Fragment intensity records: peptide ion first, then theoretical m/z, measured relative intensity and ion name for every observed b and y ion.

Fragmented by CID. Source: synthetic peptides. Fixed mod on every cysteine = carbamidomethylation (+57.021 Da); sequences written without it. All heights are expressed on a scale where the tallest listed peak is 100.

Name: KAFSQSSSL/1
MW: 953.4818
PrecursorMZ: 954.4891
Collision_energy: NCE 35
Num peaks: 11
347.21 8 b3
393.20 5 y4
434.24 23 b4
521.26 16 y5
562.30 33 b5
608.29 26 y6
649.33 39 b6
736.36 89 b7
755.36 20 y7
823.39 100 b8
826.39 15 y8

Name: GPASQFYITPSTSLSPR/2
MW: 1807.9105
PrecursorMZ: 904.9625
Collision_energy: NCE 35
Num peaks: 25
272.17 2 y2
359.20 4 y3
441.21 4 b5
472.29 1 y4
559.32 5 y5
588.28 4 b6
611.33 1 y11++
660.37 3 y6
747.40 3 y7
751.34 8 b7
792.41 2 y14++
844.45 100 y8
864.43 27 b8
876.45 2 y16++
945.50 93 y9
965.47 22 b9
1058.58 46 y10
1149.56 1 b11
1221.65 44 y11
1250.61 2 b12
1368.72 24 y12
1450.72 4 b14
1496.77 3 y13
1537.75 3 b15
1583.81 1 y14

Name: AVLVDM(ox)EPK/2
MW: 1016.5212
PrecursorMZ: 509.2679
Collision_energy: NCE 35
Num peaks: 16
171.11 13 b2
244.17 5 y2
260.63 2 y4++
284.20 22 b3
373.21 2 y3
383.27 13 b4
424.22 100 y7++
473.75 4 y8++
498.29 3 b5
520.24 6 y4
635.27 48 y5
645.33 2 b6
734.34 50 y6
774.37 6 b7
847.42 64 y7
871.42 2 b8

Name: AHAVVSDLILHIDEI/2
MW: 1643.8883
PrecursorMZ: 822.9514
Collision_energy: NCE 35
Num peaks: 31
280.14 14 b3
376.17 2 y3
379.21 18 b4
397.21 2 b8++
478.28 17 b5
489.26 8 y4
565.31 5 b6
578.83 25 b11++
626.31 27 y5
633.85 2 y11++
635.37 21 b12++
680.34 12 b7
683.38 5 y12++
692.88 46 b13++
718.90 3 y13++
739.40 30 y6
757.40 100 b14++
787.43 10 y14++
793.42 26 b8
852.48 13 y7
906.50 30 b9
965.57 11 y8
1019.59 32 b10
1080.59 11 y9
1156.65 14 b11
1167.63 33 y10
1266.69 33 y11
1269.73 8 b12
1365.76 16 y12
1384.76 10 b13
1436.80 32 y13